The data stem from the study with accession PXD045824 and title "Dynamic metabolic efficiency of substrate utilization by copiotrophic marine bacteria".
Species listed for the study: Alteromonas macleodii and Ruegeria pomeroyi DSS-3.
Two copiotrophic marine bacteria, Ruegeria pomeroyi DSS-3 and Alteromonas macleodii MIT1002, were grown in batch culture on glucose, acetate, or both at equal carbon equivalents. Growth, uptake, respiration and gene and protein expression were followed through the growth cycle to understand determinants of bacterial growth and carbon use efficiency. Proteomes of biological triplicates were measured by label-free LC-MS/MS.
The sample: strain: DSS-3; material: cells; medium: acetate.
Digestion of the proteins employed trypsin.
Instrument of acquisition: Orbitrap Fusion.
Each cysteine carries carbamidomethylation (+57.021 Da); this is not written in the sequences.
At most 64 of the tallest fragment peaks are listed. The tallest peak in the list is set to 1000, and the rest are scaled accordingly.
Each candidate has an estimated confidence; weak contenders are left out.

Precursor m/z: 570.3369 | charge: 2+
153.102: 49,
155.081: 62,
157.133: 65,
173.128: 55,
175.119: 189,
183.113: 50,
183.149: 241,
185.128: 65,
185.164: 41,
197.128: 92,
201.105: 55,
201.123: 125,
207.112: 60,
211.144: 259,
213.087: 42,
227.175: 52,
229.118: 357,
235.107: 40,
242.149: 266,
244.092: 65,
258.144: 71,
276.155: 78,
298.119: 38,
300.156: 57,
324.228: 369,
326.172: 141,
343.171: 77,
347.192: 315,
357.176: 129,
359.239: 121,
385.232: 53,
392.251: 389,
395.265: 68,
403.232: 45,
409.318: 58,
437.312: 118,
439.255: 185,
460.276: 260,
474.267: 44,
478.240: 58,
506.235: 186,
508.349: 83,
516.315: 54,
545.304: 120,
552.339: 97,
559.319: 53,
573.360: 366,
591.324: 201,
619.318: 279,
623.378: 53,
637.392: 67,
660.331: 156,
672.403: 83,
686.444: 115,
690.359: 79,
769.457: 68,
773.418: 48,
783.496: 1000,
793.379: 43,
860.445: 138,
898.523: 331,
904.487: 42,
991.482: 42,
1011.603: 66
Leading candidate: GALDPILIAEK
Probability correct: 0.99
Runners-up: none close
Monoisotopic mass: 1138.6598 Da | Mass error: -0.5 ppm | Explained intensity: 51% | Bonds covered: 8 of 10 | Protein match: Pyruvate ferredoxin/flavodoxin oxidoreductase family protein (SPO1873, Q5LS95) | Protein positions: 382-392 | Species: Ruegeria pomeroyi | Neutral mass: 1138.659 Da | Residues whose order the peaks leave open: G1-A2, E10-K11
Matched peaks:
- y7, 783.50
- y7++, 392.25
- internal PIL, 324.23
- y5, 573.36
- y8, 898.52
- y3, 347.19
- b3, 242.15
- y4, 460.28
- internal LDPI, 439.26
- internal LDP, 326.17
- b4, 357.18
- internal PILI, 437.31
- y6, 686.44
- internal PILIA, 508.35
- y2, 276.16
- y2-H2O, 258.14
- internal PILIAE, 637.39
- y9, 1011.60
- internal ALD, 300.16